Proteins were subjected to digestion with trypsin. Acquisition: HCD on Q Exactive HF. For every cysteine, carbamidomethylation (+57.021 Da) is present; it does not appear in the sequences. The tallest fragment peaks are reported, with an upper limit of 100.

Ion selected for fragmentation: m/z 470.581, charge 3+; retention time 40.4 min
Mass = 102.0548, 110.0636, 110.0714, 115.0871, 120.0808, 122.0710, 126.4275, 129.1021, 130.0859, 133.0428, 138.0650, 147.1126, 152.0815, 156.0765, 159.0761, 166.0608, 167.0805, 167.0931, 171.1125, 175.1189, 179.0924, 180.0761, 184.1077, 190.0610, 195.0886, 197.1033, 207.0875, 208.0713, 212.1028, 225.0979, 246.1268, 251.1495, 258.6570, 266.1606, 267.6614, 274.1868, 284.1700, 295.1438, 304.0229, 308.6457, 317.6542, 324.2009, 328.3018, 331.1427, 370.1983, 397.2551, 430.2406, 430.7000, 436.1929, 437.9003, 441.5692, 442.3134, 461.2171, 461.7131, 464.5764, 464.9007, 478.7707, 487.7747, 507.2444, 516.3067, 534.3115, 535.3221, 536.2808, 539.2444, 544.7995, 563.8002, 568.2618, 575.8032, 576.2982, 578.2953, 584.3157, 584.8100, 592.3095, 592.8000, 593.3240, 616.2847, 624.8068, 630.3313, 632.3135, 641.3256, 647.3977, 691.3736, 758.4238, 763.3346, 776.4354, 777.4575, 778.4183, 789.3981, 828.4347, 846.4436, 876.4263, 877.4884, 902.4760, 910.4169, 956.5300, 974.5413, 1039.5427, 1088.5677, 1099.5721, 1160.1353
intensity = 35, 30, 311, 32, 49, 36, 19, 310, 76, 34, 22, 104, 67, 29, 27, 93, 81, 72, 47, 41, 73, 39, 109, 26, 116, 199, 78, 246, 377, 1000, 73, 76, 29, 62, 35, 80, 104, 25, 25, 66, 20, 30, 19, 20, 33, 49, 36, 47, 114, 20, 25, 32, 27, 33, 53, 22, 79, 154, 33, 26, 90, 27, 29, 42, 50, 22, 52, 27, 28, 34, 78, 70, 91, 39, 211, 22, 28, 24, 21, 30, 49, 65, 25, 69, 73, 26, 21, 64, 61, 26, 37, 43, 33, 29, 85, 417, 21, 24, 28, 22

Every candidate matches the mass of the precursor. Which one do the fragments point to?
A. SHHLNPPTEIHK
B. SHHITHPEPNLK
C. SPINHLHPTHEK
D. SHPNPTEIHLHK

Option D, SHPNPTEIHLHK. Ion types: b and y; matched: 8 for A, 5 for B, 2 for C and 21 for D.

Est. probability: 99%
Ion assignments:
  102.0548 Imm-E
  110.0714 Imm-H
  129.1021 y1-H2O
  130.0859 y1-NH3
  147.1126 y1
  184.1077 internal PN-CO
  197.1033 a2
  207.0875 b2-H2O
  212.1028 internal PN
  225.0979 b2
  251.1495 internal IH
  266.1606 y2-H2O
  267.6614 y4++
  284.1700 y2
  308.6457 b6-H2O++
  317.6542 b6++
  324.2009 y5++
  397.2551 y3
  430.2406 y7-H2O++
  436.1929 b4
  441.5692 y11+++
  464.5764 precursor-H2O+++
  464.9007 precursor-NH3+++
  478.7707 y8-H2O++
  487.7747 y8++
  507.2444 b9++
  516.3067 y4-H2O
  534.3115 y4
  536.2808 y9-NH3++
  539.2444 internal PNPTE
  544.7995 y9++
  578.2953 internal PTEIH
  584.3157 y10-H2O++
  584.8100 y10-NH3++
  593.3240 y10++
  616.2847 b6-H2O
  632.3135 b11++
  647.3977 y5
  691.3736 internal PTEIHL
  758.4238 y6-H2O
  763.3346 b7
  776.4354 y6
  876.4263 b8
  877.4884 y7
  956.5300 y8-H2O
  974.5413 y8
  1088.5677 y9